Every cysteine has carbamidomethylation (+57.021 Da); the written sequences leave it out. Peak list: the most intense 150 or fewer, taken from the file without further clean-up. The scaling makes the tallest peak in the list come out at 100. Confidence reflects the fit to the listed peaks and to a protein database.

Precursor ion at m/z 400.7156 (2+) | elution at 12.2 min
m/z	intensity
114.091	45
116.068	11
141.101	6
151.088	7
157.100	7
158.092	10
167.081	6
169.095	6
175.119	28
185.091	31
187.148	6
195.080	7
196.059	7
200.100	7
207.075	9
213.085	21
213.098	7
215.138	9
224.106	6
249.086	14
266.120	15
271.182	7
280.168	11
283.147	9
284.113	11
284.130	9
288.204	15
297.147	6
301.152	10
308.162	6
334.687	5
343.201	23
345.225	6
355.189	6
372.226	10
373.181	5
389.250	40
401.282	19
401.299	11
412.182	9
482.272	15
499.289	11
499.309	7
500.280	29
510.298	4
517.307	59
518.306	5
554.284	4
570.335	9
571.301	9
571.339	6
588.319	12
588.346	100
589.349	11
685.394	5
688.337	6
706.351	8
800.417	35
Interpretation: DPAQTLR (very strong, 99%)
Mods: none
Theoretical neutral mass: 799.4188 Da
Intensity explained: 57%
Backbone bonds with an ion: 6 of 6
Neutral mass: 799.417 Da
What each peak is: 175.119 y1; 288.204 y2; 389.250 y3; 517.307 y4; 588.346 y5; 685.394 y6; 343.201 y6(2+); 213.085 b2; 412.182 b4; 158.092 y1-17; 372.226 y3-17; 499.289 y4-18; 500.280 y4-17; 570.335 y5-18; 334.687 y6-17(2+); 195.080 b2-18; 185.091 a2; 141.101 internal-PA-28; 169.095 internal-PA; 215.138 internal-TL; 301.152 internal-AQT; 518.306 y4 13C; 571.339 y5-18 13C; 589.349 y5 13C

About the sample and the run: Recorded for this sample: organism: Mycobacterium bovis BCG; medium: Sauton medium; extract: SDS-PAGE gel band, in-gel trypsin digest. Cleaved with trypsin. Note that the instrument was TripleTOF 5600.